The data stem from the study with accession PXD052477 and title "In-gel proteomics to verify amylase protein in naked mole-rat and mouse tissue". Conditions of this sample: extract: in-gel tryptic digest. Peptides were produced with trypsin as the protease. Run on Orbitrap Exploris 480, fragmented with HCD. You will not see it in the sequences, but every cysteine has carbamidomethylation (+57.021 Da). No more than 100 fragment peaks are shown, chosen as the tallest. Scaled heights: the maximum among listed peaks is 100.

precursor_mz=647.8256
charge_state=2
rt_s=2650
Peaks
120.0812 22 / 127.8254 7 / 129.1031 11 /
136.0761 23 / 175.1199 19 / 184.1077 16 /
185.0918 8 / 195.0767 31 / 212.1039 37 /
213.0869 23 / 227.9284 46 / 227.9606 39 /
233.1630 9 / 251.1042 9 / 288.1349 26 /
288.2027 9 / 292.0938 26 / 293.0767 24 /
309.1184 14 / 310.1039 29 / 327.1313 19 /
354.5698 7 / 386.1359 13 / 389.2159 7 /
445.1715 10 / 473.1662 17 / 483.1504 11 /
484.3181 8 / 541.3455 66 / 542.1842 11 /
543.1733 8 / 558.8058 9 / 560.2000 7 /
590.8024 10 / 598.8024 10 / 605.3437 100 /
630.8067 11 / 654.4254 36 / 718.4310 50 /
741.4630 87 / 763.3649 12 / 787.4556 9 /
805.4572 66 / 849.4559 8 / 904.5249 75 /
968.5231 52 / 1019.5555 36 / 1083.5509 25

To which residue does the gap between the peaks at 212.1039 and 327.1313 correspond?
Between the peaks lies a gap of 115.0274, matching aspartate (D), for which the residue mass is 115.0269.

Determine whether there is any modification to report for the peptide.
Yes, it is modified: oxidation on M8.

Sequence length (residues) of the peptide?
Number of residues: 11.

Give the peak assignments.
y1 +R (175.12); y2 +L (288.20); y5 +GM[Oxidation]L (605.34); y6 +I (718.43); y7 +S (805.46); y8 +Y (968.52); y9 +D (1083.55); y10^2 +P (590.80); b2 +NP (212.10); b3 +D (327.13); y5-CH4SO (541.35); y6-CH4SO (654.43); y7-CH4SO (741.46); y7-H2O (787.46); y8-CH4SO (904.52); y9-CH4SO (1019.56); y10-CH4SO^2 (558.81); b2-NH3 (195.08); b3-H2O (309.12); b3-NH3 (310.10); b4-NH3 (473.17); b5-NH3 (560.20); a2 (184.11); internal-PD-CO (185.09); internal-PD (213.09); internal-YS (251.10); immonium Y (136.08)

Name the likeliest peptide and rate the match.
- NPDYSIGM[Oxidation]LLR	99%

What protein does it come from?
Albumin (Alb, A0AAX6NVW4, Heterocephalus glaber), residues 376 to 386 (shared; other genes: 1).